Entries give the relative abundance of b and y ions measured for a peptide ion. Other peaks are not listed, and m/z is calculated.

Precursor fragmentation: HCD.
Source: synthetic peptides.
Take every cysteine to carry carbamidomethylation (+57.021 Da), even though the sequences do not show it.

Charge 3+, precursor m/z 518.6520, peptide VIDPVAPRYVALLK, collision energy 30
(147.113,10) "y1"
(213.160,13) "b2"
(260.197,7) "y2"
(328.187,5) "b3"
(373.281,2) "y3"
(444.318,1) "y4"
(480.305,1) "y8 2+"
(515.824,3) "y9 2+"
(565.358,4) "y10 2+"
(613.885,100) "y11 2+"
(671.398,81) "y12 2+"
(727.940,18) "y13 2+"
(959.604,3) "y8"
(1030.641,3) "y9"

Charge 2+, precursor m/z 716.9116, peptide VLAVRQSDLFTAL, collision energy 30
(132.102,18) "y1"
(203.139,47) "y2"
(213.160,33) "b2"
(284.197,20) "b3"
(304.187,20) "y3"
(383.265,5) "b4"
(435.246,23) "b8 2+"
(451.255,8) "y4"
(491.788,28) "b9 2+"
(539.366,10) "b5"
(565.322,8) "b10 2+"
(615.846,28) "b11 2+"
(651.364,4) "b12 2+"
(754.457,7) "b7"
(869.484,66) "b8"
(982.568,100) "b9"
(1050.558,6) "y9"
(1129.636,77) "b10"
(1149.626,7) "y10"
(1220.663,20) "y11"
(1230.684,34) "b11"
(1301.721,9) "b12"

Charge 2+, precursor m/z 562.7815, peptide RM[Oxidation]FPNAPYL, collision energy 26
(132.102,6) "y1"
(295.165,6) "y2"
(331.658,4) "b5 2+"
(367.176,21) "b6 2+"
(392.218,46) "y3"
(415.703,10) "b7 2+"
(451.212,7) "b3"
(463.255,4) "y4"
(497.234,2) "b8 2+"
(662.308,15) "b5"
(674.351,3) "y6"
(733.345,100) "b6"
(821.419,1) "y7"
(993.461,14) "b8"

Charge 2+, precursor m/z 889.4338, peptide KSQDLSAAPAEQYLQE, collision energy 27
(276.119,39) "y2"
(344.193,2) "b3"
(389.203,15) "y3"
(449.735,1) "b9 2+"
(459.220,5) "b4"
(485.254,4) "b10 2+"
(549.775,9) "b11 2+"
(552.266,7) "y4"
(572.304,15) "b5"
(613.804,23) "b12 2+"
(659.336,9) "b6"
(680.325,5) "y5"
(695.336,31) "b13 2+"
(730.373,23) "b7"
(751.878,5) "b14 2+"
(801.410,100) "b8"
(809.368,2) "y6"
(815.907,3) "b15 2+"
(898.463,2) "b9"
(969.500,11) "b10"
(977.457,45) "y8"
(1048.495,11) "y9"
(1098.543,15) "b11"
(1226.601,22) "b12"
(1389.664,11) "b13"
(1502.749,9) "b14"

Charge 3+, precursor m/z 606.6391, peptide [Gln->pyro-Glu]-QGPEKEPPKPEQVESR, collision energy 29
(175.119,2) "y1"
(262.151,23) "y2"
(266.114,6) "b3"
(375.177,2) "b7 2+"
(391.194,4) "y3"
(395.156,10) "b4"
(422.712,72) "y7 2+"
(486.759,2) "y8 2+"
(487.751,2) "b9 2+"
(490.262,8) "y4"
(523.251,8) "b5"
(535.285,7) "y9 2+"
(536.277,5) "b10 2+"
(583.812,100) "y10 2+"
(600.798,3) "b11 2+"
(618.321,15) "y5"
(648.333,12) "y11 2+"
(652.294,43) "b6"
(712.381,8) "y12 2+"
(714.362,1) "b13 2+"
(747.363,8) "y6"
(749.346,13) "b7"
(776.902,2) "y13 2+"
(778.883,6) "b14 2+"
(844.416,51) "y7"
(846.399,6) "b8"
(972.511,2) "y8"
(974.494,11) "b9"
(1069.564,2) "y9"

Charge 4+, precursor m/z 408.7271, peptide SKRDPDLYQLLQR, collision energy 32
(175.119,38) "y1"
(208.634,4) "y3 2+"
(216.134,2) "b2"
(244.135,7) "b4 2+"
(292.661,1) "b5 2+"
(303.178,99) "y2"
(350.175,21) "b6 2+"
(372.235,3) "b3"
(406.717,40) "b7 2+"
(416.262,100) "y3"
(487.262,19) "b4"
(488.248,39) "b8 2+"
(529.346,37) "y4"
(552.278,15) "b9 2+"
(584.315,3) "b5"
(608.820,3) "b10 2+"
(657.404,3) "y5"
(699.342,24) "b6"
(812.426,22) "b7"
(975.489,8) "b8"
(1103.548,2) "b9"

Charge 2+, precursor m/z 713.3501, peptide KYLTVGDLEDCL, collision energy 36
(132.102,28) "y1"
(292.133,100) "y2"
(292.166,15) "b2"
(405.250,48) "b3"
(407.159,13) "y3"
(506.297,30) "b4"
(605.366,48) "b5"
(662.387,12) "b6"
(777.414,86) "b7"
(890.498,40) "b8"
(1019.541,21) "b9"
(1134.568,33) "b10"